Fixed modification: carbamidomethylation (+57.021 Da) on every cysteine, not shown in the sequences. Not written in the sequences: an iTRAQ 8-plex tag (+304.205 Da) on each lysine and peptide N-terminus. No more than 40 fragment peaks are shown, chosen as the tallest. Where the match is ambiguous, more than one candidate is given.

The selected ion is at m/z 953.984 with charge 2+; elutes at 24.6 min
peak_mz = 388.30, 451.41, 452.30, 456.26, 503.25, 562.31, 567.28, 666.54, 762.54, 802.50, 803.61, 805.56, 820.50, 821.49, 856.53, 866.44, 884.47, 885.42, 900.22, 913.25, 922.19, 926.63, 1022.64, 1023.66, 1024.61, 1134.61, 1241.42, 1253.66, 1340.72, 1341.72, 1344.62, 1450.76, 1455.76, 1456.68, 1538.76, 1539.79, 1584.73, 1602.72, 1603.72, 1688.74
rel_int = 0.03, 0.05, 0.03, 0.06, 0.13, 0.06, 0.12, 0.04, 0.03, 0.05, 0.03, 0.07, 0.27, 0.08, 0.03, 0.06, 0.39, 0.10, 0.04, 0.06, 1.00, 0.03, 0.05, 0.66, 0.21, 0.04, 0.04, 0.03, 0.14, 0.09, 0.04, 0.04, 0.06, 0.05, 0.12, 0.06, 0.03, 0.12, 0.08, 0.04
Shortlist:
1. M[+15.9949]DSTEPPYSQK (prob. 99%)
PTMs: oxidation on M1; Molecular formula: C68[13C]14H131N19[15N]2O28S; Monoisotopic mass: 1905.9604 Da; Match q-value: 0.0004
Peak labels: 451.41 is y1; 666.54 is y3; 926.63 is y5; 1023.66 is y6; 1253.66 is y8; 1340.72 is y9; 1455.76 is y10; 452.30 is b1; 567.28 is b2; 884.47 is b5; 1456.68 is b10; 562.31 is y2-17; 503.25 is y6-18^2; 1134.61 is y7-18; 866.44 is b5-18; 885.42 is b5+i; 1024.61 is y6+i; 1341.72 is y9+i

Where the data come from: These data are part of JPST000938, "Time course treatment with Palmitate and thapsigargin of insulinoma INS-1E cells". Biological source: Rattus rattus. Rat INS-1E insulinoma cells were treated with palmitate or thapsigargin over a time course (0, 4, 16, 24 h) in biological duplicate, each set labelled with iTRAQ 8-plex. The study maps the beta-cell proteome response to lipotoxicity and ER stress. Recorded for this sample: material: INS-1E insulinoma cells; strain: INS-1E. Cleavage enzyme: trypsin. Fragment spectra were generated by CID and measured on LTQ Orbitrap Velos. The fragment scans are low resolution (about ±0.5 m/z).